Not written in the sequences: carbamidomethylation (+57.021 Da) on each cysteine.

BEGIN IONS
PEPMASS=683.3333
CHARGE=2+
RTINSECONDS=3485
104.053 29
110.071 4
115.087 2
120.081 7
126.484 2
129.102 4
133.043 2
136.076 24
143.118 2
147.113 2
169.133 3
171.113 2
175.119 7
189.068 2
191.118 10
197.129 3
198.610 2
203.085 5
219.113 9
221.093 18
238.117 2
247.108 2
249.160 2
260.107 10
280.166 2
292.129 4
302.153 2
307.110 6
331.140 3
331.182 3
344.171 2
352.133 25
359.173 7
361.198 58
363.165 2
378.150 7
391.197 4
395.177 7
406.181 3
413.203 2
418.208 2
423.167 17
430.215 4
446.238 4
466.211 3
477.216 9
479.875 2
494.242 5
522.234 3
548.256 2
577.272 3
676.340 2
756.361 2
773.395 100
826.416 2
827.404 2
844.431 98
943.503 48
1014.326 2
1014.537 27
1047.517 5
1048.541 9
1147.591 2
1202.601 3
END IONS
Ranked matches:
* YGMAVAPVTDWR [very high]
Elemental formula: C62H92N16O17S | Calculated mass: 1364.6547 Da | Mass error: -1.9 ppm | Share of listed intensity explained: 80% | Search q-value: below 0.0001 | Protein: Probable dipeptidyl-aminopeptidase B (SMACR_05958, A0A8S8ZUQ2) | Organism: Sordaria macrospora | Observed mass: 1364.652 Da | Residues whose order the peaks leave open: T9-D10
Peaks accounted for: 773.40 y6, 844.43 y7, 361.20 y2, 943.50 y8, 104.05 M immonium, 1014.54 y9, 352.13 b3, 136.08 Y immonium, 221.09 b2, 423.17 b4, 260.11 internal-GMA, 395.18 a4, 175.12 y1, 359.17 internal-GMAV, 494.24 a5, 203.09 b2-H2O, 1202.60 y11, 169.13 internal-PV-CO, 577.27 y4, 197.13 internal-PV, 522.23 b5, 171.11 internal-AV, 676.34 y5, 302.15 internal-MAV, 189.07 internal-GM, 344.17 y2-NH3, 413.20 internal-PVTD, 143.12 internal-AV-CO, 756.36 y6-NH3, 827.40 y7-NH3, 826.42 y7-H2O

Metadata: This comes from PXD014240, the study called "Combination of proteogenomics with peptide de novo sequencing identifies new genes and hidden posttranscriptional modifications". The sample was sourced from Sordaria macrospora. Sample conditions: strain: R19027 (wild type); genotype: wild type; genome: PRJNA391581; material: mycelium; time: 7 days; medium: BMM liquid medium; method: trypsin digestion, pH 8. Digestion enzyme: trypsin.